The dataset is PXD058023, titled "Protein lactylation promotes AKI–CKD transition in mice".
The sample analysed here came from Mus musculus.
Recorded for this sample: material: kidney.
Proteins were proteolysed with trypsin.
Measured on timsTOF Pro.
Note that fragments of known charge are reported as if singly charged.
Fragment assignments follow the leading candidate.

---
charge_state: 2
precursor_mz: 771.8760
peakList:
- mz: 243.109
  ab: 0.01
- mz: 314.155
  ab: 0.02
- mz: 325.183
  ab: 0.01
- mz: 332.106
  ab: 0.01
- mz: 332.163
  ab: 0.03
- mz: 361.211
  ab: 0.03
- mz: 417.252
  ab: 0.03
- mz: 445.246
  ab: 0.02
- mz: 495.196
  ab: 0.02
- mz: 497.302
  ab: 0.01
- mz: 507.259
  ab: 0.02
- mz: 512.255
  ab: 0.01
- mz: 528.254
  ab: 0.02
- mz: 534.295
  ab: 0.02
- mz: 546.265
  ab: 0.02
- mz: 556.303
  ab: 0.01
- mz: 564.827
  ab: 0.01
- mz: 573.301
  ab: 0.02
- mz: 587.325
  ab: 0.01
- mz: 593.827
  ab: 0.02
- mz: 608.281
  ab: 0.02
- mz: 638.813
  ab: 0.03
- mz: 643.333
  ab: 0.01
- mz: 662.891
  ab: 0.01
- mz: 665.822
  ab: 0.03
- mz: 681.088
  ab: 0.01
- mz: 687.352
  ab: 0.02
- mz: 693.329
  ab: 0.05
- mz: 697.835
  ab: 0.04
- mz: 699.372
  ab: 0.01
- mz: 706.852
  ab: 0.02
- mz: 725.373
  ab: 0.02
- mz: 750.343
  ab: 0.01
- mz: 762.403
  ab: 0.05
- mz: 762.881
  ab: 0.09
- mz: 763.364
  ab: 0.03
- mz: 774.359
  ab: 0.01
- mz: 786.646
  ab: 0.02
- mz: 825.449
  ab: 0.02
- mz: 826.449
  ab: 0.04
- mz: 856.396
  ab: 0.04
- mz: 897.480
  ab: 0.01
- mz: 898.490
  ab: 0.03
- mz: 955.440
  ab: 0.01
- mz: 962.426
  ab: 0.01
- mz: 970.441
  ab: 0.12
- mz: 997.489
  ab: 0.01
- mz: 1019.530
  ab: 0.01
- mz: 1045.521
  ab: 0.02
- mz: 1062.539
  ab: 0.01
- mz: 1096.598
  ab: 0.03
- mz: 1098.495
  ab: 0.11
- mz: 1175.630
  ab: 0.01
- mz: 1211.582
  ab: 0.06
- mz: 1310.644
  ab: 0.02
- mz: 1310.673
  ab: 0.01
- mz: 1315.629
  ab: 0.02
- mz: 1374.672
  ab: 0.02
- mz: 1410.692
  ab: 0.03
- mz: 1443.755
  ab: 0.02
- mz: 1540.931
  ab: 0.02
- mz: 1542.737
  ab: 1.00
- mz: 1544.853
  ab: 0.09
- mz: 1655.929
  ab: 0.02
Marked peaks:
* 546.265 = y4
* 693.329 = y5
* 856.396 = y6
* 970.441 = y7
* 1098.495 = y8
* 1211.582 = y9
* 1310.644 = y10
* 332.163 = b3
* 445.246 = b4
* 573.301 = b5
* 687.352 = b6
* 997.489 = b8
* 528.254 = y4-H2O
* 697.835 = y11-NH3 2+
* 314.155 = b3-H2O
* 417.252 = a4
* 762.881 = precursor-H2O 2+
* 763.364 = precursor-NH3 2+
* 1542.737 = precursor
Shortlist:
1. MTVLQNYFEQNR, probability 99%
Modified residues: none
Chemical formula: C67H103N19O21S
Intensity explained: 66%
Protein match: V-type proton ATPase subunit G 1 (Atp6v1g1, Q9CR51)
Location: 81-92